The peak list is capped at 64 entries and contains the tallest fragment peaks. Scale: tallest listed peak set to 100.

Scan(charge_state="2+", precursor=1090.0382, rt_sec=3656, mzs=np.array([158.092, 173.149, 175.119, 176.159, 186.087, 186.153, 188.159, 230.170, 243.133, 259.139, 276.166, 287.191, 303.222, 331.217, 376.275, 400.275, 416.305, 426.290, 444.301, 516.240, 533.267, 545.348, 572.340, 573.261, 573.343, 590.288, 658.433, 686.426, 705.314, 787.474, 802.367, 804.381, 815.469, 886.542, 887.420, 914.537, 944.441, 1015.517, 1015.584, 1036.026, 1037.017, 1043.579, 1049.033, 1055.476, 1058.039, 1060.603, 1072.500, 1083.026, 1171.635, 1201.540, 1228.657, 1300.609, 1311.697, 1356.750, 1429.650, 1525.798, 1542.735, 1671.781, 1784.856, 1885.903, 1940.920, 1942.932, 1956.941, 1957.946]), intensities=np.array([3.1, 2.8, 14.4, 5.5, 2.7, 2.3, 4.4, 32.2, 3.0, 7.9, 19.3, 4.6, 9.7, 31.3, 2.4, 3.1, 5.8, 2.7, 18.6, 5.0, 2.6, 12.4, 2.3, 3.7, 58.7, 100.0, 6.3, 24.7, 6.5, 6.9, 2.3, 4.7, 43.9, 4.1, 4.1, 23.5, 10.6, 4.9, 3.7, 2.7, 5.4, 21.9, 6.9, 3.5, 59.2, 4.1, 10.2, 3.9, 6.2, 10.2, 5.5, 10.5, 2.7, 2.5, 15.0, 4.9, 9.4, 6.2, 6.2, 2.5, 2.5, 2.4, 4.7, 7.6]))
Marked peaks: 175.119 is y1+ +R | 276.166 is y2+ +T | 533.267 is y4+ +QE | 590.288 is y5+ +G | 705.314 is y6+ +D | 804.381 is y7+ +V | 331.217 is b1+ +[TMT6plex]-T | 444.301 is b2+ +L | 573.343 is b3+ +E | 686.426 is b4+ +I | 815.469 is b5+ +E | 914.537 is b6+ +V | 1043.579 is b7+ +E | 1171.635 is b8+ +Q | 1228.657 is b9+ +G | 158.092 is y1-NH3+ | 259.139 is y2-NH3+ | 516.240 is y4-NH3+ | 573.261 is y5-NH3+ | 887.420 is y8-CH4SO+ | 944.441 is y9-CH4SO+ | 1072.500 is y10-CH4SO+ | 1201.540 is y11-CH4SO+ | 1300.609 is y12-CH4SO+ | 1429.650 is y13-CH4SO+ | 1542.735 is y14-CH4SO+ | 1671.781 is y15-CH4SO+ | 1784.856 is y16-CH4SO+ | 426.290 is b2-H2O+ | 1311.697 is b10-CH4SO+ | 1525.798 is b12-CH4SO+ | 1885.903 is b15-H2O+ | 303.222 is a1+ | 416.305 is a2+ | 545.348 is a3+ | 658.433 is a4+ | 787.474 is a5+ | 886.542 is a6+ | 1015.584 is a7+ | 1058.039 is parent-CH4SO++ | 186.087 is int QG | 243.133 is int LE | 230.170 is tag ion
Matches:
#1 [TMT6plex]-TLEIEVEQGM[Oxidation]VDGQETR: 99%
PTMs: a TMT 6/10/11-plex tag on the N-terminus and oxidation on M10 | Theoretical neutral mass: 2178.0677 Da | Mass error: -2.7 ppm | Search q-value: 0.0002

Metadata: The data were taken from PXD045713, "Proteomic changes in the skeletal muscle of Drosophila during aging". The sample derives from Drosophila melanogaster. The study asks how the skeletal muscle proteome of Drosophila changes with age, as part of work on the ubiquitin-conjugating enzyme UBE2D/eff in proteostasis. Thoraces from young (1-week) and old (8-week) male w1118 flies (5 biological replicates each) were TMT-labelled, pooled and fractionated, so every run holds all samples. The sample: run type: fraction series; strain: w1118; material: thorax (skeletal muscle), male; mixed conditions: age 1 week and 8 weeks; fraction: 1. The proteins underwent trypsin digestion. Instrument: Orbitrap Fusion, HCD.